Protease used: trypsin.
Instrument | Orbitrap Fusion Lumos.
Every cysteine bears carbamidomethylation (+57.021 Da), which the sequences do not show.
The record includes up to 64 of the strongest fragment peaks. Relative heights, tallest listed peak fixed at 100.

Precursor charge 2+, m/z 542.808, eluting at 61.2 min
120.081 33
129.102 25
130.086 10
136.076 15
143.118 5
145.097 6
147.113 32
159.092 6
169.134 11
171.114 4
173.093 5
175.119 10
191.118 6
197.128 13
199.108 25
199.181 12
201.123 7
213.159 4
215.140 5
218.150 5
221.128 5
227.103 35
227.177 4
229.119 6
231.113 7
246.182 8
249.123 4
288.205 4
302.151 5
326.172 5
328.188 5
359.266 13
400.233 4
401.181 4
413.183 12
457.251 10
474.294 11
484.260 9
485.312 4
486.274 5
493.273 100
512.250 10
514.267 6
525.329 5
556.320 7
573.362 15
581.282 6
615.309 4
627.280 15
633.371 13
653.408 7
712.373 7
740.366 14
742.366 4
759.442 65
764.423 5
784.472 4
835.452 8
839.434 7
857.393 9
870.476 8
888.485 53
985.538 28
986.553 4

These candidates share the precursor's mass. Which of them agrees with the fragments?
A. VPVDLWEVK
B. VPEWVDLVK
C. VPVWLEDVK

Candidate B: VPEWVDLVK. The counts of b and y ions that match are 7 for A, 13 for B and 7 for C.

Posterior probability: 99%
Fragment annotation: y1-H2O 129.102 | y1-NH3 130.086 | y1 147.113 | immonium W 159.092 | a2 169.134 | b2 197.128 | int(PE-CO) 199.108 | int(DL-CO) 201.123 | int(LV) 213.159 | int(PE) 227.103 | int(DL) 229.119 | y2 246.182 | b3 326.172 | int(VDL) 328.188 | y3 359.266 | int(WVD) 401.181 | int(PEW) 413.183 | y4 474.294 | a4 484.260 | y8(2+) 493.273 | b4 512.250 | int(WVDL) 514.267 | y5 573.362 | int(PEWVD) 627.280 | int(PEWVDL) 740.366 | y6 759.442 | b7 839.434 | y7-H2O 870.476 | y7 888.485 | y8 985.538